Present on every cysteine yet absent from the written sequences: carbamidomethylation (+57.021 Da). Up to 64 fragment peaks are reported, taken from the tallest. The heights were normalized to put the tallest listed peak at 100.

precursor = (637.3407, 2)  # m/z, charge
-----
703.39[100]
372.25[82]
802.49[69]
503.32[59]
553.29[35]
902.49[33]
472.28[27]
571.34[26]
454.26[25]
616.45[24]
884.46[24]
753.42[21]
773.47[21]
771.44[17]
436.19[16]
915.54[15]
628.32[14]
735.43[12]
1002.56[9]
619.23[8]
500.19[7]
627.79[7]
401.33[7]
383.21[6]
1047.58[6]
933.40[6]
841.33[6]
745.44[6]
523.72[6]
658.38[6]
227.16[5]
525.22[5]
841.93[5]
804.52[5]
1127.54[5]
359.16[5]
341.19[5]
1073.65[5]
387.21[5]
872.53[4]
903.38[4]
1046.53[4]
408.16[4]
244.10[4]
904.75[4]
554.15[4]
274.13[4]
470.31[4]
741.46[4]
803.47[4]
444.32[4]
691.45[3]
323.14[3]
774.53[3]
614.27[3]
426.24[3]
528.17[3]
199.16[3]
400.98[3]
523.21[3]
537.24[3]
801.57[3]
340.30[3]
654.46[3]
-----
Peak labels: y4 (372.25), y5 +M (503.32), y6 +L (616.45), y7 +S (703.39), y8 +V (802.49), y9 +L (915.54), y10 +S (1002.56), y11 +A (1073.65), b4 (359.16), b5 +L (472.28), b6 +V (571.34), b7 +S (658.38), b8 +L (771.44), b9 +M (902.49), b4-H2O (341.19), b5-H2O (454.26), b6-H2O (553.29), b8-H2O (753.42), b9-H2O (884.46), a3 (244.10), a5 (444.32), precursor-H2O²⁺ (628.32), b6-H2O 13C (554.15), y8 13C (803.47), b9 13C (903.38)
Sequences that fit:
- EAASLVSLMPGAK (0.99)
Modifications: none
Backbone bonds with an ion: 8 of 12
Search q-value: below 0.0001
Protein: superoxide dismutase (AB1Y20_003092, A0AB34JCU8)
Protein's organism: Prymnesium parvum
Order not shown by the fragments: E1-A2, P10-K13

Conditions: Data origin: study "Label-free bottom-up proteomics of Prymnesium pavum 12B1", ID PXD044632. The biological material was derived from Prymnesium parvum. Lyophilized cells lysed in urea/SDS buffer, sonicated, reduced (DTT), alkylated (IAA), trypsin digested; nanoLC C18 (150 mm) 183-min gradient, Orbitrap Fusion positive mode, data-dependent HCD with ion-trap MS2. Experimental condition: strain: 12B1; material: lyophilized cell pellet; extract: tryptic peptides (urea/SDS lysate). Peptides were generated by digestion with trypsin. The instrument was Orbitrap Fusion, and the fragmentation method was CID. Fragment masses are of low resolution, good to about 0.5 m/z.